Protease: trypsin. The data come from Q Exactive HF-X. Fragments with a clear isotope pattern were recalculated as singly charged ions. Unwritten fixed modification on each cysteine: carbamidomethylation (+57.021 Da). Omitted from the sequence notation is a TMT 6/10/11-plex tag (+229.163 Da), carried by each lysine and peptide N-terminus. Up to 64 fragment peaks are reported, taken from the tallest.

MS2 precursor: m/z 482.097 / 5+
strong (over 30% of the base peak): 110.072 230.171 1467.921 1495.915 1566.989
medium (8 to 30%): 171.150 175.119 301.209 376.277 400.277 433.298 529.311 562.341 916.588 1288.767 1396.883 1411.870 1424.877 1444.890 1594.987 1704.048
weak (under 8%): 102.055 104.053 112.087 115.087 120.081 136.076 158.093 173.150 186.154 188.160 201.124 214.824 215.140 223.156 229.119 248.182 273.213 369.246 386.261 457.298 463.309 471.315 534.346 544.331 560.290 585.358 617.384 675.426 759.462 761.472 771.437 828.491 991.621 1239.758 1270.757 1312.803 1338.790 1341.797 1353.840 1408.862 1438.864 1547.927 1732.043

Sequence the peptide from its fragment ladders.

The precursor is at m/z 482.097, its charge is 5+, and its neutral mass is 2405.449 Da.

y-ion series, C-terminus onward, starting at 19.018 (water plus a proton):
y1 376.277: +357.259 = K(+229.16)
y2 433.298: +57.021 = G
y3 562.341: +129.043 = E
y4 675.426: +113.085 = L/I
The last y ion falls 1731.03 short of MH+, which corresponds to an unresolved gap

b ladder (N-terminus first), start = proton (1.007):
b1 301.209: +300.202 = A with the terminal +229.16
b2 400.277: +99.068 = V
b3 471.315: +71.038 = A
b4 585.358: +114.043 = N
b6 828.491: +243.133 = a gap (could be R + S, in either order)
b ion 1353.840: +525.349 = an unresolved gap
b ion 1424.877: +71.037 = A
b ion 1495.915: +71.038 = A
b ion 1594.987: +99.072 = V
b ion 1732.043: +137.056 = H

These singly charged ions give only part of the sequence: AVAN[243.133 Da][525.349 Da]AAVHLEGK. Any L could be I.

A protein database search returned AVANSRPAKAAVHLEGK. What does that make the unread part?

The gap of 243.133 is SR, calculated 243.133.
The gap of 525.349 is PAK[+229.1629], calculated 525.348.
Calculated mass 2405.448 Da; observed 2405.449 Da.

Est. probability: 99%
Fragment assignments: immonium E (102.055) | immonium H (110.072) | immonium R-17 (112.087) | tag ion (230.171) | a1 (273.213) | b1 (301.209) | y1 (376.277) | b2 (400.277) | y2 (433.298) | b3 (471.315) | y3-18 (544.331) | y3 (562.341) | b4 (585.358) | y4 (675.426) | b6 (828.491) | b9 (1353.840) | a10 (1396.883) | b10 (1424.877) | a11 (1467.921) | b11 (1495.915) | a12 (1566.989) | b12 (1594.987) | a13 (1704.048) | b13 (1732.043)